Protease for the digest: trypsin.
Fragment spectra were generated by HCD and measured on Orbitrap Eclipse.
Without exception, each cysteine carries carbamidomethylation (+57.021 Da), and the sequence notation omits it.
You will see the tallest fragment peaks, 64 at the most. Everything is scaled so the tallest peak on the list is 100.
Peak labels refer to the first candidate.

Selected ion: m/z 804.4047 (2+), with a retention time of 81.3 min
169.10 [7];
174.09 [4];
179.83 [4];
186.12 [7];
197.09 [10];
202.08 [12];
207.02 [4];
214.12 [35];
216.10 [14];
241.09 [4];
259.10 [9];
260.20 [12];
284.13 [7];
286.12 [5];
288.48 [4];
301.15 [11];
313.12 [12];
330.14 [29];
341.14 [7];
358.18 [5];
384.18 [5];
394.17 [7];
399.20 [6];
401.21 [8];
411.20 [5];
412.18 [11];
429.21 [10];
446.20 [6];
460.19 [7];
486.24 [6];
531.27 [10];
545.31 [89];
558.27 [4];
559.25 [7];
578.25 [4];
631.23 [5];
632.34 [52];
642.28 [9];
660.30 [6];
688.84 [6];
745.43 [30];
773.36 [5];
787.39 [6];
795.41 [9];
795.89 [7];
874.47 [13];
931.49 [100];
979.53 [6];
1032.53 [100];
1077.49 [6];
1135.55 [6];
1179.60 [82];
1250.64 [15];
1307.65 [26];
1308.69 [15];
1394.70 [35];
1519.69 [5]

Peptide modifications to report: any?
No, there is none to report.

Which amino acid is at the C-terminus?
K = lysine.

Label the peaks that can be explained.
260.20 is y2+ +IK | 545.31 is y5+ +PGM | 632.34 is y6+ +S | 745.43 is y7+ +I | 874.47 is y8+ +E | 931.49 is y9+ +G | 1032.53 is y10+ +T | 1179.60 is y11+ +F | 1250.64 is y12+ +A | 1307.65 is y13+ +G | 1394.70 is y14+ +S | 214.12 is b2+ +VN | 301.15 is b3+ +S | 429.21 is b5+ +GA | 688.84 is y14-H2O++ | 197.09 is b2-NH3+ | 284.13 is b3-NH3+ | 341.14 is b4-NH3+ | 411.20 is b5-H2O+ | 412.18 is b5-NH3+ | 558.27 is b6-H2O+ | 559.25 is b6-NH3+ | 660.30 is b7-NH3+ | 186.12 is a2+ | 401.21 is a5+ | 795.41 is p-H2O++ | 795.89 is p-NH3++ | 174.09 is int(NS-CO) | 202.08 is int(NS) | 216.10 is int(SGA) | 241.09 is int(NSG-H2O) | 259.10 is int(NSG) | 286.12 is int(PGM) | 330.14 is int(NSGA) | 399.20 is int(PGMI)

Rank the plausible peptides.
VNSGAFTGEISPGMIK
How sure: 98%
Other possibilities: none

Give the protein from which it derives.
Triosephosphate isomerase (A0A8C2N272), residues 107 to 122 (shared; other genes: 1).

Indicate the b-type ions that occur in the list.
b2, b3 and b5.